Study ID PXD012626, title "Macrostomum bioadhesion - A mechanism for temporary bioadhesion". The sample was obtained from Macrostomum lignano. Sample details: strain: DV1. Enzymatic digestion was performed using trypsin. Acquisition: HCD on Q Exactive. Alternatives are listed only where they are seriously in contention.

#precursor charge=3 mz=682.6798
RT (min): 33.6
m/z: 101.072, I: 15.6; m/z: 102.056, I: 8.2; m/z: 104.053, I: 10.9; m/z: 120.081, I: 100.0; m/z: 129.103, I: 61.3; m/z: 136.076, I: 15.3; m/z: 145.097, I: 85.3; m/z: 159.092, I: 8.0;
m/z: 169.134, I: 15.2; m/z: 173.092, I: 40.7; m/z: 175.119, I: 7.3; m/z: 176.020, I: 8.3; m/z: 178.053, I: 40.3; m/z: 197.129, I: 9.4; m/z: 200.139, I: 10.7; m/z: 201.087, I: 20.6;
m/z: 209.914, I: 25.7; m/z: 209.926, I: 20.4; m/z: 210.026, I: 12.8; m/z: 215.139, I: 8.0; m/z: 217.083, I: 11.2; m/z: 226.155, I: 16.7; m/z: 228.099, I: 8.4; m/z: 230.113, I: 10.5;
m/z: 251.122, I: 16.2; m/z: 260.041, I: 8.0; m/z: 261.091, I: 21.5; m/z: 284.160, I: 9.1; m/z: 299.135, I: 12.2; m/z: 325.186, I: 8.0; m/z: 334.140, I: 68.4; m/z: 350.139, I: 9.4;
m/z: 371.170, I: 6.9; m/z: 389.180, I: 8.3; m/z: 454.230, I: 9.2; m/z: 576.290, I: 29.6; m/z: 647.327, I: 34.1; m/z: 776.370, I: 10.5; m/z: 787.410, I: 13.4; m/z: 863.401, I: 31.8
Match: TAGSTAKPVQEISEAGGRWT
Conf.: 90%
Molecular formula: C87H140N26O31 | Monoisotopic mass: 2045.0178 Da | Precursor error: -0.1 ppm | Intensity explained: 35% | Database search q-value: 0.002 | Neutral mass: 2045.018 Da | Residues whose order the peaks leave open: T1-A2, S4-I12, G16-T20
Ion assignments: 101.072 (Q immonium), 102.056 (y(1)-H2O), 145.097 (a(2)), 159.092 (W immonium), 173.092 (b(2)), 230.113 (b(3)), 299.135 (b(4)-H2O), 325.186 (PVQ internal), 454.230 (PVQE internal), 576.290 (y(5)), 647.327 (y(6)), 776.370 (y(7)), 863.401 (y(8))